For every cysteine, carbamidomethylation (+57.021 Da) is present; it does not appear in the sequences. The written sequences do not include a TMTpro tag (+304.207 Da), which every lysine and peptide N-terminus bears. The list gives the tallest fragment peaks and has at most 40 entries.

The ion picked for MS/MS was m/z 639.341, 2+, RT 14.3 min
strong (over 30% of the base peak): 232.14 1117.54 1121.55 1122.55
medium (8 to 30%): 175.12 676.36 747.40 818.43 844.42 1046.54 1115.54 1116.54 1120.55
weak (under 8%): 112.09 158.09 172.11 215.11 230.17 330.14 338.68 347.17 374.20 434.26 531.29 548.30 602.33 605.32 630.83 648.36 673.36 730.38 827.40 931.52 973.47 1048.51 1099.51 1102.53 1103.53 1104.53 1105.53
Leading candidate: ENGAAALDGR
Confidence in the match: 99%
Not ruled out: none
Modified residues: only the fixed ones | Molecular formula: C46[13C]7H89N15[15N]2O19 | Calculated monoisotopic mass: 1276.6696 Da | Cleavages seen: 9 of 9 | From protein: Synaptojanin-2-binding protein (SYNJ2BP, P57105) | Organism: Homo sapiens | Stretches of unproven order: none
Assigned peaks: 232.14 = y(2), 818.43 = b(6), 844.42 = y(9), 747.40 = b(5), 676.36 = b(4), 1046.54 = b(8), 175.12 = y(1), 158.09 = y(1)-NH3, 215.11 = y(2)-NH3, 434.26 = b(1), 605.32 = b(3), 730.38 = y(8), 112.09 = R-NH3 immonium, 330.14 = y(3)-NH3, 347.17 = y(3), 630.83 = precursor-NH3²⁺, 827.40 = y(9)-NH3, 531.29 = y(5), 648.36 = a(4), 602.33 = y(6), 931.52 = b(7), 548.30 = b(2), 673.36 = y(7)

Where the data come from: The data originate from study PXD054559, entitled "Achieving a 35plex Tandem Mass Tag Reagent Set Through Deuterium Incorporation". The sample originates from Homo sapiens. Cleavage enzyme: trypsin. Fragmentation technique: HCD.